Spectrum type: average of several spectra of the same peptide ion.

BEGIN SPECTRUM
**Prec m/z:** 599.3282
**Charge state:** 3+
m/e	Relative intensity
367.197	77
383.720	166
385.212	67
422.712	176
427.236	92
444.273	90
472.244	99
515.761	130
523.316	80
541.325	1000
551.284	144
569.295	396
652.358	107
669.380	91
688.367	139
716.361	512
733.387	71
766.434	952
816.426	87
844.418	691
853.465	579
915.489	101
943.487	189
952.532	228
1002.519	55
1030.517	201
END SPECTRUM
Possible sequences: {"IRDPSFQVSPQPPLSK": "very strong, 99%"}
Modifications: none; Formula: C81H130N22O24; Intensity explained: 98%; Bond coverage: 9 of 15; Stretches of unproven order: I1-D3, P4-S5, P13-K16
Peak annotations: 383.720 is y_7(2+), 385.212 is b_3, 422.712 is b_7(2+), 427.236 is y_8(2+), 444.273 is y_4, 472.244 is b_8(2+), 515.761 is b_9(2+), 523.316 is y_5-H2O, 541.325 is y_5, 551.284 is b_5-H2O, 569.295 is b_5, 652.358 is y_6-NH3, 669.380 is y_6, 688.367 is a_6, 716.361 is b_6, 766.434 is y_7, 816.426 is a_7, 844.418 is b_7, 853.465 is y_8, 915.489 is a_8, 943.487 is b_8, 952.532 is y_9, 1002.519 is a_9, 1030.517 is b_9

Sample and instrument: Species: Zea mays. The fragments were produced by CID.